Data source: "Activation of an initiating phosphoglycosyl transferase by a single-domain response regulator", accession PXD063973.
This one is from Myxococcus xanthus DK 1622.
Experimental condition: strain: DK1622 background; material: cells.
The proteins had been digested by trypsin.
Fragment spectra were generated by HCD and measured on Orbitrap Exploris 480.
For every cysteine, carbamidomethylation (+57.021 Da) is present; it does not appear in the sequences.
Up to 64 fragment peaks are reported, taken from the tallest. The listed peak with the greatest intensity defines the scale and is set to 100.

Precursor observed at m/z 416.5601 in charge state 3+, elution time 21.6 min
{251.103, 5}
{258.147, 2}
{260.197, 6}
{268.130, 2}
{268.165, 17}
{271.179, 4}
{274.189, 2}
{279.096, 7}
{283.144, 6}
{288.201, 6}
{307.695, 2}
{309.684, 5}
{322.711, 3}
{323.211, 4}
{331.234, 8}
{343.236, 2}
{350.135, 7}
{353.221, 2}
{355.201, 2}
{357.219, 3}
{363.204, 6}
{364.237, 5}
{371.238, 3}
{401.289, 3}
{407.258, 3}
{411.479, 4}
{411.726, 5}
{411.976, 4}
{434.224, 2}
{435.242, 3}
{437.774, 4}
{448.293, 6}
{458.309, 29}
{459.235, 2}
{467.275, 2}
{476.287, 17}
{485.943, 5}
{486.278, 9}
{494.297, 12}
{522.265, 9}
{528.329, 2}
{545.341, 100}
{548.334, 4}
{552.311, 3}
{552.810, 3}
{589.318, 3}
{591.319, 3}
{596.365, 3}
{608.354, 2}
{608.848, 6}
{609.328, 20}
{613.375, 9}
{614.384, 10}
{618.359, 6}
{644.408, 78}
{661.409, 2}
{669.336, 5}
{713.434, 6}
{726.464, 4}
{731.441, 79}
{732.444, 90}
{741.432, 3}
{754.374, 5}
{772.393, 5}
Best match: KYAIYDYALK
Match probability: 0.90
Calculated monoisotopic mass: 1246.6598 Da; Share of listed intensity explained: 13%; From protein: D-alanine-D-alanine ligase family protein (MXAN_4097, Q1D4Z8); Protein positions: 223-232; Species: Myxococcus xanthus; Neutral mass: 1246.658 Da
Matched peaks: 260.197: y2 | 331.234: y3 | 494.297: y4 | 609.328: y5 | 772.393: y6 | 363.204: b3 | 476.287: b4 | 754.374: b6 | 591.319: y5-H2O | 448.293: a4